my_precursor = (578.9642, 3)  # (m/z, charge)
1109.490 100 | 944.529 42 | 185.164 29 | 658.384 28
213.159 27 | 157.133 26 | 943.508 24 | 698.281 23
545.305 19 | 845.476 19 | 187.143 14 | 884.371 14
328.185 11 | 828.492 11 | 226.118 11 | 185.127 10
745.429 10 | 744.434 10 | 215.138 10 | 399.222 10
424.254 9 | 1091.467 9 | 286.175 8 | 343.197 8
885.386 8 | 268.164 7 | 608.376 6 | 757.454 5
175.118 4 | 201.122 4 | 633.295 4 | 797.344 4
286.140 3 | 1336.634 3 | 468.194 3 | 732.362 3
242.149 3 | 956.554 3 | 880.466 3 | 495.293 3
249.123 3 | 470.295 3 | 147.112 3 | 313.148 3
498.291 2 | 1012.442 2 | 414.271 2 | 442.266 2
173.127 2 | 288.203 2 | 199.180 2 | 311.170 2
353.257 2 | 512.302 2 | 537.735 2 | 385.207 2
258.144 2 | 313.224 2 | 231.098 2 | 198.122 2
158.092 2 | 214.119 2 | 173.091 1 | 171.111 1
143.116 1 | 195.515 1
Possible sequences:
#1 AITIAGVPQSVTEC(cys)VK (fairly high)
PTMs: cysteinylation on C14
Molecular formula: C73H127N19O25S2
Calculated monoisotopic mass: 1733.8692 Da
Precursor mass error: +0.9 ppm
Intensity explained: 39%
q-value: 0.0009
Protein's organism: Homo sapiens
Identified fragments: y1 (147.11); y3 (468.19); y5 (698.28); y6 (797.34); y7 (884.37); y8 (1012.44); y9 (1109.49); y11 2+ (633.30); b2 (185.13); b3 (286.18); b5 (470.30); y9-H2O (1091.47); b3-H2O (268.16); b7-H2O (608.38); a2 (157.13); int IAG (242.15); int PQS (313.15); int TIAG (343.20)

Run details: Taxon: Homo sapiens. Sample conditions: strain: HCT116; material: cells; treatment: doxorubicin and biotin; dose: doxorubicin 1 µM; biotin 50 µM; time: 24 h; medium: McCoy's 5A with dialyzed FBS; extract: streptavidin enrichment of biotinylated proteins. Protease used: trypsin. Instrument | Q Exactive. Fragment peaks have been charge-reduced to 1+ wherever their charge could be determined.